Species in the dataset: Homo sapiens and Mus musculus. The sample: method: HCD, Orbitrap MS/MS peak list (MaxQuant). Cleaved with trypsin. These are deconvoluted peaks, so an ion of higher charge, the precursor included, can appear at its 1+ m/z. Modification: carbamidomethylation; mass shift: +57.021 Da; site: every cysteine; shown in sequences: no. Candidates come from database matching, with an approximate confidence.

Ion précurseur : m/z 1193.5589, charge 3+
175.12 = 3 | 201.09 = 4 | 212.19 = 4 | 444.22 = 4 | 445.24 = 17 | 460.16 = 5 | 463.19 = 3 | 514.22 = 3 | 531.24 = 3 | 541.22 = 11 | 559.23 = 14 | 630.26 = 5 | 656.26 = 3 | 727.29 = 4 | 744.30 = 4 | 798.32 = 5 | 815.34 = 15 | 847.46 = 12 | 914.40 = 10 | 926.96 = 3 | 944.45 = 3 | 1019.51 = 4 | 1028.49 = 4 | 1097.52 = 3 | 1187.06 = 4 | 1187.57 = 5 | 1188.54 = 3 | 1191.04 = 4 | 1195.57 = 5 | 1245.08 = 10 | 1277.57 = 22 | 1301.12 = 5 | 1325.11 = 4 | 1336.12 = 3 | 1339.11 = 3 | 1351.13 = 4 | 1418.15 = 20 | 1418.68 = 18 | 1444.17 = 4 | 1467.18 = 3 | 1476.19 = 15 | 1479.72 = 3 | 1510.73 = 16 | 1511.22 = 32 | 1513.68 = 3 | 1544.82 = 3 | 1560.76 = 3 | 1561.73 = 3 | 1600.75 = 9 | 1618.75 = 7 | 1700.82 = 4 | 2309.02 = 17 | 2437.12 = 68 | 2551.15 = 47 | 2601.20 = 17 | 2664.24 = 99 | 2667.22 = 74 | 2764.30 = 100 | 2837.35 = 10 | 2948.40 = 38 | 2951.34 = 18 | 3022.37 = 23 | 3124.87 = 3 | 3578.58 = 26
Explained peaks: no ion series assigned
Potential peptides: not identified
Neutral mass: 3577.655 Da